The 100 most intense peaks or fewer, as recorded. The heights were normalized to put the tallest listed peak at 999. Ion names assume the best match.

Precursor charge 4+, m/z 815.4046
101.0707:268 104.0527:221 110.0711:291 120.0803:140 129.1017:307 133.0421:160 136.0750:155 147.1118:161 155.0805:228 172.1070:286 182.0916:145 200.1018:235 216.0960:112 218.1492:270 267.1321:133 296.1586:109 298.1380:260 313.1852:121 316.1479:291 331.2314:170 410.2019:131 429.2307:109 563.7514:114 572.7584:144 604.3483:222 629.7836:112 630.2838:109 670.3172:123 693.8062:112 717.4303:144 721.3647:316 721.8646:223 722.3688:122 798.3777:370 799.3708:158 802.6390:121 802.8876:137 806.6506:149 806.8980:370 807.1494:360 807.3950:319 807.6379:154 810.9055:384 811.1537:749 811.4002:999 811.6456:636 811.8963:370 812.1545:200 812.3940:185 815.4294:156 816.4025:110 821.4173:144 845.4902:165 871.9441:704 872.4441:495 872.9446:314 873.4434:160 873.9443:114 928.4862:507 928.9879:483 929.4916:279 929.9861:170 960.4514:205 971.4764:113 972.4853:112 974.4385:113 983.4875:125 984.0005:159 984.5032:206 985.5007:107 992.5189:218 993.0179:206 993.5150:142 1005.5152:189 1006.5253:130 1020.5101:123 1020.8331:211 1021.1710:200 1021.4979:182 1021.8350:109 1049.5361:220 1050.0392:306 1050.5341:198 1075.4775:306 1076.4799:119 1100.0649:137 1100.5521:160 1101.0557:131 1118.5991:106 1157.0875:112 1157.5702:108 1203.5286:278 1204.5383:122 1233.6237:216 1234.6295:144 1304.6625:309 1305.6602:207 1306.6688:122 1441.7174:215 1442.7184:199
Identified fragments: 147.1118 -> y1 +K, 218.1492 -> y2 +A, 331.2314 -> y3 +L, 604.3483 -> y5 +C(+57.02)L, 717.4303 -> y6 +L, 845.4902 -> y7 +Q, 1005.5152 -> y8 +C(+57.02), 1118.5991 -> y9 +L, 1233.6237 -> y10 +D, 1304.6625 -> y11 +A, 1441.7174 -> y12 +H, 721.3647 -> y12++, 821.4173 -> y14++ +SI, 871.9441 -> y15++ +T, 928.4862 -> y16++ +L, 992.5189 -> y17++ +Q, 1049.5361 -> y18++ +N, 1100.0649 -> y19++ +T, 1157.0875 -> y20++ +N, 1020.5101 -> y26+++, 200.1018 -> b2 +QA, 313.1852 -> b3 +I, 129.1017 -> y1-H2O, 182.0916 -> b2-H2O, 296.1586 -> b3-NH3, 410.2019 -> b4-H2O, 670.3172 -> b6-NH3, 798.3777 -> b7-NH3, 572.7584 -> b10-NH3++, 629.7836 -> b11-NH3++, 693.8062 -> b12-NH3++, 101.0707 -> a1, 172.1070 -> a2, 810.9055 -> prec-H2O++++, 811.1537 -> prec-NH3++++, 216.0960 -> int NT, 104.0527 -> imm M, 110.0711 -> imm H, 133.0421 -> imm C(cam), 630.2838 -> b11-NH3++ iso1, 721.8646 -> y12++ iso1, 722.3688 -> y12++ iso2, 811.4002 -> prec-NH3++++ iso1, 811.6456 -> prec-NH3++++ iso2, 811.8963 -> prec-NH3++++ iso3, 872.4441 -> y15++ iso1, 872.9446 -> y15++ iso2, 873.4434 -> y15++ iso3, 928.9879 -> y16++ iso1, 929.4916 -> y16++ iso2, 929.9861 -> y16++ iso3, 993.0179 -> y17++ iso1, 993.5150 -> y17++ iso2, 1006.5253 -> y8 iso1, 1050.0392 -> y18++ iso1, 1050.5341 -> y18++ iso2, 1234.6295 -> y10 iso1, 1305.6602 -> y11 iso1, 1306.6688 -> y11 iso2, 1442.7184 -> y12 iso1
ID: QAIDKMQMNTNQLTSIHADLC(+57.02)QLC(+57.02)LLAK [99%]
Modified residues: carbamidomethylation on C21 and carbamidomethylation on C24
Chemical formula: C136H232N40O44S4
Precursor mass error: -4.2 ppm
Explained intensity: 68%
Backbone bonds with an ion: 20 of 27
Organism: Homo sapiens
Observed mass: 3257.589 Da
Residues whose order the peaks leave open: Q1-A2, D4-M8, S15-I16, C24-L25

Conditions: Sampled organism(s): Homo sapiens. Recorded for this sample: extract: whole proteome; method: triplex SILAC (light/medium/heavy), basic reversed-phase fractionation, Q Exactive; silac mix: light lenalidomide 1 uM, medium lenalidomide 10 uM, heavy DMSO; fraction: 22. The digest was prepared with trypsin. Ion dissociation was performed by HCD.